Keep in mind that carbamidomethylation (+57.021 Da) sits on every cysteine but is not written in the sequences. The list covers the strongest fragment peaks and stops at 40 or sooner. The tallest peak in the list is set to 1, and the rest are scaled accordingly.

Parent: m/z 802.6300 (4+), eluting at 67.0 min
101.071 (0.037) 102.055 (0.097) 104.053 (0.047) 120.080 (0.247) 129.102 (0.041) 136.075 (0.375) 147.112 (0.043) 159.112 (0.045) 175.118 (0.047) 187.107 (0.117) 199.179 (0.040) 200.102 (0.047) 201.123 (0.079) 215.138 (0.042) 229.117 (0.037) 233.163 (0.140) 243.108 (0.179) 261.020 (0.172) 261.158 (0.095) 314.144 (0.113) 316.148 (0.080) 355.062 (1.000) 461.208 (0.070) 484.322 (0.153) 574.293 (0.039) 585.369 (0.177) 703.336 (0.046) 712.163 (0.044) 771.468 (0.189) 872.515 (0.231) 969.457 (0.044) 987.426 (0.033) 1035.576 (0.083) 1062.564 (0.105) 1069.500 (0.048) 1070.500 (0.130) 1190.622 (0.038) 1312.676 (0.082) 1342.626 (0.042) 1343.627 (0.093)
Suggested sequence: NQAFIEMNTEEAANTMVNYYTSVTPVLR via the M+1 peak
Confidence: moderate
Neutral mass: 3206.491 Da (M+1 peak)
Fragment assignments:
136.08 → imm Y
120.08 → imm F
872.52 → y8
771.47 → y7
243.11 → b2
585.37 → y5
484.32 → y4
233.16 → internal-FI-CO
187.11 → internal-SV
314.14 → b3
102.06 → imm E
261.16 → internal-FI
1035.58 → y9
1312.68 → y11
201.12 → internal-VT
461.21 → b4
1069.50 → precursor 3+
104.05 → imm M
175.12 → y1
200.10 → internal-QA
703.34 → b6
159.11 → internal-SV-CO
574.29 → b5
101.07 → imm Q

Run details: Sample species: Homo sapiens. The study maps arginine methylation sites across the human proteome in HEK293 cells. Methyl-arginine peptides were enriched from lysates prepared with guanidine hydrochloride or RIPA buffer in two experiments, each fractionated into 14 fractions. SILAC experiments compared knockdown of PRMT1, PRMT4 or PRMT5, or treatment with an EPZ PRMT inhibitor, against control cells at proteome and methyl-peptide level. Sample conditions: strain: HEK293; material: cells; extract: total proteome; method: SILAC labelling; fraction: 10. The protease here was trypsin. Dissociation method: HCD.